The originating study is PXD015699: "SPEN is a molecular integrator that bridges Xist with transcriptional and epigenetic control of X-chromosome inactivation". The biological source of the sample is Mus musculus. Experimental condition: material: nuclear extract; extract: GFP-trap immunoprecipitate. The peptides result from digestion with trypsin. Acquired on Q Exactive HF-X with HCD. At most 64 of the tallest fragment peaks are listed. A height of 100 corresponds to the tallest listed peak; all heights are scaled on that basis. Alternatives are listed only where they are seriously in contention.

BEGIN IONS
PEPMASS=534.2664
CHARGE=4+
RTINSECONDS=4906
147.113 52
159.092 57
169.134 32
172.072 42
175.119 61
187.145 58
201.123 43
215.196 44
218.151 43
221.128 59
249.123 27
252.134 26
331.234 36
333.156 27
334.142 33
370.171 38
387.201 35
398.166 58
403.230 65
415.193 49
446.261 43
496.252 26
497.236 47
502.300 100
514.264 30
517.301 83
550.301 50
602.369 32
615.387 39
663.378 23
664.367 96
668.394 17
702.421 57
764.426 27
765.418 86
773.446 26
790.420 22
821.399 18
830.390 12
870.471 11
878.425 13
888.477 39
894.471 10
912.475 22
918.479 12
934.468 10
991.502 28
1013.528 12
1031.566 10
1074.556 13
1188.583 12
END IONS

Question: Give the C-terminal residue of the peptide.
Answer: K, that is, lysine.

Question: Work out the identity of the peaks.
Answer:
147.11: y1
218.15: y2
331.23: y3
446.26: y4
517.30: y5
664.37: y6
765.42: y7
912.48: y8
1013.53: y9
172.07: b2
415.19: b5
514.26: b6
201.12: y2-NH3
894.47: y8-H2O
398.17: b5-NH3
496.25: b6-H2O
497.24: b6-NH3
387.20: a5
221.13: internal TF-CO
249.12: internal TF
333.16: internal FGQ
334.14: internal FAD

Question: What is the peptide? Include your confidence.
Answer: NGSGVVFGQTSSTFTFADLAK
Confidence in the match: firm, 99%
Alternative assignments: nothing close
Probably mixed in: IMGNIWDASLVVER (3+, m/z 534.95): y1 175.12, y3 403.23, y4 502.30, y5 615.39, b7 830.39, y8 888.48, y9 1074.56